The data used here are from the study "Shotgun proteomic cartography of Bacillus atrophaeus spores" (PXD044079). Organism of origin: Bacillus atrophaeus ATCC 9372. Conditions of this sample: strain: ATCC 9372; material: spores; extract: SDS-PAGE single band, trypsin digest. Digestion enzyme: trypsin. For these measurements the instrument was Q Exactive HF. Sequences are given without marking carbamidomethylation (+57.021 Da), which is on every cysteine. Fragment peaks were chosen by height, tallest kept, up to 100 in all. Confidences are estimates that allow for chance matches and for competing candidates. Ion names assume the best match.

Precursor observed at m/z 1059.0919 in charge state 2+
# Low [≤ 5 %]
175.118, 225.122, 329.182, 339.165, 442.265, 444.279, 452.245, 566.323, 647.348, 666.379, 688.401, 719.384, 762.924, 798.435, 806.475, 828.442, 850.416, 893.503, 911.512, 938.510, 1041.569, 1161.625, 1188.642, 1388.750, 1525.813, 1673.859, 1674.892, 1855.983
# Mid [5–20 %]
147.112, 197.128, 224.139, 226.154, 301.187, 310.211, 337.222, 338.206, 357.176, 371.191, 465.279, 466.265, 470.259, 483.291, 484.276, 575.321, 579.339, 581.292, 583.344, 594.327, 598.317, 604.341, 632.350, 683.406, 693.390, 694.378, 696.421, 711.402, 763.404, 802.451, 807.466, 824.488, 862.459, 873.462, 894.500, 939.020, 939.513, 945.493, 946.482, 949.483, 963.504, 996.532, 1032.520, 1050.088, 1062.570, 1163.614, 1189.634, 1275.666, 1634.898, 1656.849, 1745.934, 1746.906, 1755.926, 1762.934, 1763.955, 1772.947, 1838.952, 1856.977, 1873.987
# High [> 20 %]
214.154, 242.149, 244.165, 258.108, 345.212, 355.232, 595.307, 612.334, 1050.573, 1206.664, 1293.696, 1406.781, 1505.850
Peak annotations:
  147.112 y1 +K
  244.165 y2 +P
  345.212 y3 +T
  444.279 y4 +V
  575.321 y5 +M
  688.401 y6 +L
  802.451 y7 +N
  939.513 y8 +H
  996.532 y9 +G
  1206.664 y11 +PL
  1293.696 y12 +S
  647.348 y12^2
  1406.781 y13 +L
  1505.850 y14 +V
  1634.898 y15 +E
  1762.934 y16 +Q
  938.510 y17^2 +I
  242.149 b2 +QL
  355.232 b3 +I
  483.291 b4 +Q
  612.334 b5 +E
  711.402 b6 +V
  824.488 b7 +L
  911.512 b8 +S
  1772.947 b16
  1873.987 b17 +T
  226.154 y2-H2O
  1188.642 y11-H2O
  1189.634 y11-NH3
  1275.666 y12-H2O
  1388.750 y13-H2O
  1745.934 y16-NH3
  873.462 y16-NH3^2
  224.139 b2-H2O
  225.122 b2-NH3
  337.222 b3-H2O
  338.206 b3-NH3
  465.279 b4-H2O
  466.265 b4-NH3
  594.327 b5-H2O
  595.307 b5-NH3
  693.390 b6-H2O
  694.378 b6-NH3
  806.475 b7-H2O
  807.466 b7-NH3
  893.503 b8-H2O
  894.500 b8-NH3
  1525.813 b14-NH3
  762.924 b14-H2O^2
  1656.849 b15-NH3
  828.442 b15-H2O^2
  1755.926 b16-NH3
  1855.983 b17-H2O
  1856.977 b17-NH3
  214.154 a2
  683.406 a6
  1050.088 precursor-H2O^2
  1050.573 precursor-NH3^2
  258.108 int. QE
  339.165 int. QEV-H2O
  357.176 int. QEV
  371.191 int. IQE
  470.259 int. IQEV
  484.276 int. LIQE
  632.350 int. PLGHNL
Candidate: QLIQEVLSPLGHNLMVTPK
Posterior probability: 0.99
PTMs: none; Calculated mass: 2116.1714 Da; Error: -1.0 ppm; Explained intensity: 81%; Cleavages seen: 16 of 18; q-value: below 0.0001; Organism: Bacillus atrophaeus; Measured neutral mass: 2116.169 Da; Residues whose order the peaks leave open: Q1-L2, P9-L10